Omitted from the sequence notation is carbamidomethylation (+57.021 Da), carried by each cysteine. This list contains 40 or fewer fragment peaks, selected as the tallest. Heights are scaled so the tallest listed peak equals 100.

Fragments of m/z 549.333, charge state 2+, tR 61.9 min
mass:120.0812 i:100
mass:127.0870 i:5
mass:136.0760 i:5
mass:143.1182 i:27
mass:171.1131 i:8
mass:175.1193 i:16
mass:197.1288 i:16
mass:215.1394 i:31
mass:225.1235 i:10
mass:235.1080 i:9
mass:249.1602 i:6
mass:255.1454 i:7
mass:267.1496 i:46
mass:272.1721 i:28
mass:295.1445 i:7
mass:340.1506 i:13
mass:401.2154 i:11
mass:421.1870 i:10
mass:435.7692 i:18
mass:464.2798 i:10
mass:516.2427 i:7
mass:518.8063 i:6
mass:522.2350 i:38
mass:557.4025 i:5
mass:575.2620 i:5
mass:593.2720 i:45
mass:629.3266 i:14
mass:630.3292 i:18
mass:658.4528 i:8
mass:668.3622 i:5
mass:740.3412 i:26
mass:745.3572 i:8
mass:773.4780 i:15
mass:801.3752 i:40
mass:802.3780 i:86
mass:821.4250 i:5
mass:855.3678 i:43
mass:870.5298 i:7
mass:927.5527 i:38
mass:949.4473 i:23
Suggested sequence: AVGPDTALLLK
Confidence: secure, 99%
Modified residues: none
Theoretical neutral mass: 1096.6492 Da
Backbone bonds with an ion: 5 of 10
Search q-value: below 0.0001
Neutral mass: 1096.651 Da
Annotated peaks:
557.4025,y5
658.4528,y6
773.4780,y7
870.5298,y8
435.7692,y8^2
927.5527,y9
464.2798,y9^2
171.1131,b2
143.1182,a2
Probable second peptide in the scan: FFGDLDEPR (2+, m/z 548.26): y1 175.1193, y2 272.1721, b2 295.1445, y3 401.2154, y4 516.2427, y5 629.3266, y7 801.3752

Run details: The specimen is from Moorella thermoacetica ATCC 39073. Recorded for this sample: strain: ATCC 39073. Protease for the digest: trypsin. Spectra from Orbitrap Fusion Lumos, fragmentation method HCD.